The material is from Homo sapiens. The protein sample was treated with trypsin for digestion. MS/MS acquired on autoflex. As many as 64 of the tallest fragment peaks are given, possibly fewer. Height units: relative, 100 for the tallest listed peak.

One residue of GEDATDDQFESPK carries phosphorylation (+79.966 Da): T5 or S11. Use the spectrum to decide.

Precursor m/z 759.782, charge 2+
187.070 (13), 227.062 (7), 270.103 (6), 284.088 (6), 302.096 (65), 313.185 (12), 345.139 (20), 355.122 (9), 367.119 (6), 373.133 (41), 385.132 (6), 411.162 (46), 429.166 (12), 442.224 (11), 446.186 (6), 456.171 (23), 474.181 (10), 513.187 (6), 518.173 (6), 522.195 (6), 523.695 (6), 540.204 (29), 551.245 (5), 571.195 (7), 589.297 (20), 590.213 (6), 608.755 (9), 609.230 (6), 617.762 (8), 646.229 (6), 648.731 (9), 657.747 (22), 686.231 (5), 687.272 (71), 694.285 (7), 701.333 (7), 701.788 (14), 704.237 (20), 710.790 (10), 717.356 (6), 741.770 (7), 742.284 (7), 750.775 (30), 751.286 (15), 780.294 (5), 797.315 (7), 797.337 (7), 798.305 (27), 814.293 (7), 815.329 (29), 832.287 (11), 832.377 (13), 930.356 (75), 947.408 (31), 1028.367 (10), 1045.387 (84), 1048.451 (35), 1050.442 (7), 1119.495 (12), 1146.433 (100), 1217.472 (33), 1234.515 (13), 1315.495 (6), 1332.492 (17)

The ion evidence from y5+ at 687.272, y7+ at 930.356 and y8+ at 1045.387 matches a modified S11 and not a modification on T5. The modification resides on S11; written in full, GEDATDDQFES(ph)PK.

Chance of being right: 90%
Alternative assignments: GEDATDDQFEPS(ph)K, 10%
Annotation (top candidate):
y9+ 1146.43
y8+ 1045.39
y7+ 930.36
y5+ 687.27
b3+ 302.10
y3+ 411.16
b4+ 373.13
y9-H3PO4+ 1048.45
y10+ 1217.47
y8-H3PO4+ 947.41
precursor-H2O++ 750.78
y6+ 815.33
y4+ 540.20
y6-NH3+ 798.31
b5-H2O+ 456.17
y11-H2O++ 657.75
b7+ 704.24
a4+ 345.14
y5-H3PO4+ 589.30
y11+ 1332.49
y7-H3PO4+ 832.38
y11-H3PO4+ 1234.52
b2+ 187.07
y10-H3PO4+ 1119.50
y3-H3PO4+ 313.19
b8+ 832.29
y4-H3PO4+ 442.22
precursor-H3PO4++ 710.79
b5+ 474.18
b4-H2O+ 355.12
y11-H3PO4++ 617.76
b6-H2O+ 571.20
y6-H2O+ 797.32
y4-H2O+ 522.20
b3-H2O+ 284.09
a5+ 446.19
y6-H3PO4+ 717.36